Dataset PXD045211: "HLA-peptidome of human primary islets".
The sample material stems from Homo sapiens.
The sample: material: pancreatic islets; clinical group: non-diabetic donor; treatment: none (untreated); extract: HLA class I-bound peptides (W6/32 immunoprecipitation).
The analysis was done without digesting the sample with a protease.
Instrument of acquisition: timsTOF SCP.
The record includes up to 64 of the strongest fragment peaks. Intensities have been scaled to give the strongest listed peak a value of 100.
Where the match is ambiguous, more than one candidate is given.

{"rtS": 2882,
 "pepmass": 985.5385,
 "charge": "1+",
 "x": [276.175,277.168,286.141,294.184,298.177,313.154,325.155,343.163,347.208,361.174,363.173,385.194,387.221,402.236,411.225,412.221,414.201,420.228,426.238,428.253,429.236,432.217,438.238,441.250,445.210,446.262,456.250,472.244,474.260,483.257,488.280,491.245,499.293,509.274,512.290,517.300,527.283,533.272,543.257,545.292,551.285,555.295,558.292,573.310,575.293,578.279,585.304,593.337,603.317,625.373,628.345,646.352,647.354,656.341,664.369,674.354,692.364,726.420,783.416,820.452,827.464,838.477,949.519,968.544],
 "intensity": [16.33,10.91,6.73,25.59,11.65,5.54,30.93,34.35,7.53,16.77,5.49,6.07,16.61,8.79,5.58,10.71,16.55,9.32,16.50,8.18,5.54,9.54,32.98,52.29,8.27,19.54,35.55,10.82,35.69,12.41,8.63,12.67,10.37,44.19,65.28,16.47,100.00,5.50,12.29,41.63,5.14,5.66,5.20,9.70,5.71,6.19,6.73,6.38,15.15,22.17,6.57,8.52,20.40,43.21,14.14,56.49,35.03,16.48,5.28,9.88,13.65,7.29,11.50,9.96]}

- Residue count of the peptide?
  A total of 9 residues.

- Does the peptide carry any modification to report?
  Modifications to report: none.

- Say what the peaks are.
  276.175 is y2-H2O, 294.184 is y2, 343.163 is b4-H2O, 347.208 is AFK internal, 361.174 is b4, 387.221 is TTLA internal, 441.250 is y3, 446.262 is a5, 456.250 is b5-H2O, 474.260 is b5, 512.290 is y4, 517.300 is a6, 527.283 is b6-H2O, 545.292 is b6, 625.373 is y5, 664.369 is a7, 674.354 is b7-H2O, 692.364 is b7, 726.420 is y6, 820.452 is b8, 827.464 is y7

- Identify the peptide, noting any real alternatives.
    GTTTLAFKF, probability 99%

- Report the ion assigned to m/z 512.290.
  m/z 512.290 is labelled y4, which refers to the last 4 residues (AFKF), charge 1+.

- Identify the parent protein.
  Proteasome subunit beta type-5 (PSMB5, P28074), residues 59 to 67; number of other genes with the same peptide: 1.